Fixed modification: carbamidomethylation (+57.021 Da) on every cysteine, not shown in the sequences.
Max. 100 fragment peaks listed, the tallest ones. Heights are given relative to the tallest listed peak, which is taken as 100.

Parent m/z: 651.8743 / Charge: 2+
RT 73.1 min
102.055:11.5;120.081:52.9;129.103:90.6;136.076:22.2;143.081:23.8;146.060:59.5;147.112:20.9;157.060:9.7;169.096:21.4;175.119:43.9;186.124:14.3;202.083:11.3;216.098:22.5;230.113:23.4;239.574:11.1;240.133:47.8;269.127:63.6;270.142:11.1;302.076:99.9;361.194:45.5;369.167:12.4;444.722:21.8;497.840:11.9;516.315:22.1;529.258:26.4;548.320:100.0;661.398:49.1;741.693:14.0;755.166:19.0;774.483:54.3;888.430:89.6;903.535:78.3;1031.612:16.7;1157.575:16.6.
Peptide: AAEKELLPYLR
Confidence: 99%
Elemental formula: C60H99N15O17
Calculated mass: 1301.7343 Da
Error: -0.2 ppm
Bonds covered: 7 of 10
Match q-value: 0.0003
Protein: Oxidoreductase (BSQ49_00865, A0A3Q8CJH6)
Position in protein: 184-194
What each peak is: 175.119: y1 | 548.320: y4 | 661.398: y5 | 774.483: y6 | 903.535: y7 | 1031.612: y8 | 516.315: y8(2+) | 143.081: b2 | 529.258: b5 | 102.055: Imm-E | 136.076: Imm-Y

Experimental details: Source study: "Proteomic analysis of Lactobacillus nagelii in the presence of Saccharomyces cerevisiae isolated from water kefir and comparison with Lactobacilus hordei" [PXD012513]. Conditions of this sample: organism: Liquorilactobacillus hordei; strain: TMW 1.1822; material: whole culture cells; treatment: none (single culture); time: 10 hour; medium: water kefir medium. The proteins were cleaved with trypsin. Mass spectrometer: Q Exactive HF. Fragmentation method: HCD.